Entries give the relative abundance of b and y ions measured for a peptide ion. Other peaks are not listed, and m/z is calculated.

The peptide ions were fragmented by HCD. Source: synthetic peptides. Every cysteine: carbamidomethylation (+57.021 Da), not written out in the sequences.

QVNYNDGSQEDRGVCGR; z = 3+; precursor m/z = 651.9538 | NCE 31
228.134 (9%) "b2"
342.177 (2%) "b3"
352.685 (8%) "y6²⁺"
392.171 (1%) "y3"
410.198 (6%) "y7²⁺"
474.719 (3%) "y8²⁺"
538.749 (4%) "y9²⁺"
548.261 (3%) "y5"
582.265 (7%) "y10²⁺"
610.775 (60%) "y11²⁺"
668.289 (36%) "y12²⁺"
704.362 (3%) "y6"
725.310 (69%) "y13²⁺"
806.842 (37%) "y14²⁺"
863.864 (100%) "y15²⁺"
878.364 (1%) "b8"
913.398 (9%) "y16²⁺"

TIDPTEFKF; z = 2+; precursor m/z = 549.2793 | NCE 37
166.086 (21%) "y1"
215.139 (67%) "b2"
294.181 (64%) "y2"
330.166 (23%) "b3"
384.700 (17%) "y6²⁺"
441.250 (41%) "y3"
570.292 (18%) "y4"
671.340 (20%) "y5"
768.393 (100%) "y6"
883.420 (38%) "y7"

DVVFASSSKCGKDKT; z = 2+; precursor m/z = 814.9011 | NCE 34
215.103 (100%) "b2"
248.160 (8%) "y2"
314.171 (61%) "b3"
363.187 (7%) "y3"
461.237 (12%) "b9²⁺"
461.239 (12%) "b4"
532.277 (5%) "b5"
548.304 (6%) "y5"
549.266 (6%) "y10²⁺"
584.785 (5%) "y11²⁺"
658.319 (20%) "y12²⁺"
707.853 (13%) "y13²⁺"
708.334 (20%) "y6"
755.372 (7%) "b14²⁺"
836.429 (5%) "y7"
923.461 (5%) "y8"
1010.494 (14%) "y9"
1097.526 (37%) "y10"
1168.563 (33%) "y11"
1315.631 (35%) "y12"

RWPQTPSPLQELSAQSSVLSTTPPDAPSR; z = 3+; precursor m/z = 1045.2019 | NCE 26
175.119 (3%) "y1"
321.664 (1%) "y6²⁺"
343.188 (14%) "b2"
359.204 (14%) "y3"
370.190 (21%) "y7²⁺"
430.241 (19%) "y4"
545.268 (3%) "y5"
568.299 (6%) "b4"
571.296 (1%) "y11²⁺"
596.317 (2%) "b10²⁺"
642.321 (7%) "y6"
660.838 (11%) "b11²⁺"
669.347 (10%) "b5"
717.380 (9%) "b12²⁺"
739.373 (100%) "y7"
760.896 (7%) "b13²⁺"
766.399 (1%) "b6"
796.415 (6%) "b14²⁺"
840.421 (26%) "y8"
853.432 (8%) "b7"
860.444 (10%) "b15²⁺"
903.960 (12%) "b16²⁺"
941.469 (22%) "y9"
947.476 (5%) "b17²⁺"
997.010 (14%) "b18²⁺"
1028.501 (44%) "y10"
1036.019 (3%) "y20²⁺"
1053.553 (19%) "b19²⁺"
1063.568 (4%) "b9"
1097.069 (7%) "b20²⁺"
1141.585 (33%) "y11"
1147.592 (1%) "b21²⁺"
1191.627 (4%) "b10"
1198.116 (4%) "b22²⁺"
1233.130 (2%) "y24²⁺"
1240.653 (9%) "y12"
1320.670 (5%) "b11"
1327.685 (8%) "y13"
1414.717 (9%) "y14"
1433.754 (6%) "b12"
1520.786 (3%) "b13"
1542.776 (4%) "y15"
1591.823 (4%) "b14"
1700.845 (2%) "y17"
1719.881 (2%) "b15"

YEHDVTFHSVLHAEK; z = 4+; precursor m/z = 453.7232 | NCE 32
147.113 (99%) "y1"
242.629 (27%) "y4²⁺"
273.103 (8%) "b4²⁺"
276.155 (40%) "y2"
293.113 (33%) "b2"
299.171 (8%) "y5²⁺"
307.503 (44%) "y8³⁺"
347.193 (95%) "y3"
348.706 (5%) "y6²⁺"
392.222 (18%) "y7²⁺"
430.172 (23%) "b3"
460.751 (99%) "y8²⁺"
484.251 (57%) "y4"
489.233 (10%) "b12³⁺"
507.260 (39%) "y13³⁺"
515.225 (8%) "b8²⁺"
534.285 (23%) "y9²⁺"
545.199 (50%) "b4"
558.741 (30%) "b9²⁺"
584.809 (23%) "y10²⁺"
597.336 (65%) "y5"
644.267 (23%) "b5"
664.817 (6%) "b11²⁺"
691.857 (26%) "y12²⁺"
696.404 (28%) "y6"
745.315 (19%) "b6"
783.436 (100%) "y7"
892.384 (7%) "b7"
920.495 (10%) "y8"

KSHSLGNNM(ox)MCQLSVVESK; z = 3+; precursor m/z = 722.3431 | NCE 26
147.113 (27%) "y1"
216.134 (12%) "b2"
234.145 (100%) "y2"
363.187 (16%) "y3"
419.712 (16%) "b8²⁺"
440.225 (10%) "b4"
462.256 (16%) "y4"
493.230 (80%) "b9²⁺"
553.309 (10%) "b5"
558.750 (28%) "b10²⁺"
638.765 (40%) "b11²⁺"
648.356 (67%) "y6"
702.794 (47%) "b12²⁺"
724.374 (9%) "b7"
759.337 (37%) "b13²⁺"
761.440 (51%) "y7"
802.853 (12%) "b14²⁺"
852.387 (32%) "b15²⁺"
889.499 (52%) "y8"
901.921 (15%) "b16²⁺"
985.452 (11%) "b9"
1049.530 (50%) "y9"
1180.570 (15%) "y10"

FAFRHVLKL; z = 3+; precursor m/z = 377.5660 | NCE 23
132.102 (6%) "y1"
219.113 (10%) "b2"
236.678 (2%) "y4²⁺"
260.197 (16%) "y2"
261.645 (1%) "b4²⁺"
305.208 (2%) "y5²⁺"
330.174 (8%) "b5²⁺"
373.281 (8%) "y3"
379.708 (8%) "b6²⁺"
383.258 (3%) "y6²⁺"
436.250 (6%) "b7²⁺"
456.793 (69%) "y7²⁺"
472.349 (4%) "y4"
492.311 (100%) "y8²⁺"
500.298 (7%) "b8²⁺"
522.282 (3%) "b4"
609.408 (2%) "y5"
659.341 (7%) "b5"
758.410 (4%) "b6"
765.509 (1%) "y6"
871.494 (7%) "b7"

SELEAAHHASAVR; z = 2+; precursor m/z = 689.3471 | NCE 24
175.119 (26%) "y1"
217.082 (23%) "b2"
274.187 (11%) "y2"
330.166 (15%) "b3"
389.209 (20%) "y7²⁺"
432.257 (25%) "y4"
460.246 (29%) "y9²⁺"
503.294 (31%) "y5"
524.768 (27%) "y10²⁺"
530.246 (19%) "b5"
581.310 (100%) "y11²⁺"
601.283 (30%) "b6"
640.353 (93%) "y6"
738.342 (43%) "b7"
777.411 (77%) "y7"
848.449 (50%) "y8"
875.401 (20%) "b8"
919.486 (22%) "y9"
946.438 (17%) "b9"
1048.528 (19%) "y10"
1203.575 (22%) "b12"

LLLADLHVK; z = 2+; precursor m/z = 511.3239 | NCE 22
147.113 (3%) "y1"
227.175 (68%) "b2"
246.181 (3%) "y2"
340.259 (11%) "b3"
383.240 (2%) "y3"
398.240 (31%) "y7²⁺"
411.297 (3%) "b4"
454.782 (16%) "y8²⁺"
496.324 (5%) "y4"
526.324 (2%) "b5"
611.351 (12%) "y5"
639.408 (1%) "b6"
682.388 (38%) "y6"
776.466 (2%) "b7"
795.472 (100%) "y7"
875.535 (3%) "b8"
908.556 (6%) "y8"

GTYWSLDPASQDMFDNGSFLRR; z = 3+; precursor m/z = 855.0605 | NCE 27
159.076 (1%) "b2"
175.119 (1%) "y1"
425.238 (2%) "y7²⁺"
508.219 (3%) "b4"
595.251 (2%) "b5"
621.806 (4%) "y10²⁺"
679.320 (1%) "y11²⁺"
708.335 (1%) "b6"
743.349 (1%) "y12²⁺"
786.865 (3%) "y13²⁺"
822.383 (2%) "y14²⁺"
823.362 (1%) "b7"
849.469 (7%) "y7"
870.910 (100%) "y15²⁺"
920.415 (1%) "b8"
928.423 (24%) "y16²⁺"
984.965 (19%) "y17²⁺"
1028.481 (47%) "y18²⁺"
1121.521 (16%) "y19²⁺"
1203.053 (2%) "y20²⁺"
1242.605 (1%) "y10"

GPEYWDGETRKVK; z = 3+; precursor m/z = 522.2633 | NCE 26
147.113 (35%) "y1"
155.081 (53%) "b2"
246.181 (7%) "y2"
284.124 (48%) "b3"
316.216 (9%) "y5²⁺"
409.248 (30%) "y7²⁺"
447.187 (8%) "b4"
466.762 (28%) "y8²⁺"
559.801 (79%) "y9²⁺"
641.333 (100%) "y10²⁺"
705.854 (86%) "y11²⁺"
817.489 (10%) "y7"